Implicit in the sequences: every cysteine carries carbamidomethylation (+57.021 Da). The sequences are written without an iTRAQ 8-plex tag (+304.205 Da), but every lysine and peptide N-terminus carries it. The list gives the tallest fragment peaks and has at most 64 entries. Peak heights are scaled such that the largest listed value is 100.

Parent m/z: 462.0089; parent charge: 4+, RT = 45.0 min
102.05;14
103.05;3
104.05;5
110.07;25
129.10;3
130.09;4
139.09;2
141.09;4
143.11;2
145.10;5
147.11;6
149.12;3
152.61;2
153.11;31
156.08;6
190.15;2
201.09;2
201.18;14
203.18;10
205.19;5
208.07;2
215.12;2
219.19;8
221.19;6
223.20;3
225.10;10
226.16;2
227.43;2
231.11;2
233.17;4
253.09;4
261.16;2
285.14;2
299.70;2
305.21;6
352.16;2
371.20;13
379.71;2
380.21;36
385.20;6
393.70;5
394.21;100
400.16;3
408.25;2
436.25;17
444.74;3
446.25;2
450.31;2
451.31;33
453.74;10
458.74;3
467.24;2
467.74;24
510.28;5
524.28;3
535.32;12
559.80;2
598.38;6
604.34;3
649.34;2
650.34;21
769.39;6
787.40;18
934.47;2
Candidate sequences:
1. MVN[+0.9840]HFIAEFK (99%)
Elemental formula: C72[13C]14H133N19[15N]2O21S; Intensity explained: 60%; Cleavages seen: 9 of 9; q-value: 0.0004
Fragment ions:
102.05;14 = immonium E
103.05;3 = ?
104.05;5 = immonium M
110.07;25 = immonium H
129.10;3 = ?
130.09;4 = ?
139.09;2 = ?
141.09;4 = ?
143.11;2 = ?
145.10;5 = ?
147.11;6 = ?
149.12;3 = ?
152.61;2 = ?
153.11;31 = ?
156.08;6 = ?
190.15;2 = ?
201.09;2 = AE internal
201.18;14 = ?
203.18;10 = ?
205.19;5 = ?
208.07;2 = ?
215.12;2 = ?
219.19;8 = ?
221.19;6 = ?
223.20;3 = ?
225.10;10 = N[+0.9840]H-CO internal
226.16;2 = y(1)^2
227.43;2 = ?
231.11;2 = ?
233.17;4 = FI-CO internal
253.09;4 = N[+0.9840]H internal
261.16;2 = FI internal
285.14;2 = ?
299.70;2 = y(2)^2
305.21;6 = ?
352.16;2 = ?
371.20;13 = ?
379.71;2 = ?
380.21;36 = ?
385.20;6 = b(4)-H2O^2
393.70;5 = ?
394.21;100 = b(4)^2
400.16;3 = N[+0.9840]HF internal
408.25;2 = a(1)
436.25;17 = b(1)
444.74;3 = ?
446.25;2 = ?
450.31;2 = ?
451.31;33 = y(1)
453.74;10 = ?
458.74;3 = b(5)-H2O^2
467.24;2 = ?
467.74;24 = b(5)^2
510.28;5 = ?
524.28;3 = b(6)^2
535.32;12 = b(2)
559.80;2 = b(7)^2
598.38;6 = y(2)
604.34;3 = ?
649.34;2 = ?
650.34;21 = b(3)
769.39;6 = b(4)-H2O
787.40;18 = b(4)
934.47;2 = b(5)

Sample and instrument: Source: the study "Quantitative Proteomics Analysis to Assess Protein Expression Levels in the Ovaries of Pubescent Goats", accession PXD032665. Species sampled: Capra hircus. Sample details: strain: Anhui white goat; material: ovary; itraq mix: prepubertal and pubertal ovaries. The proteins underwent trypsin digestion. Instrument for these spectra: Q Exactive HF.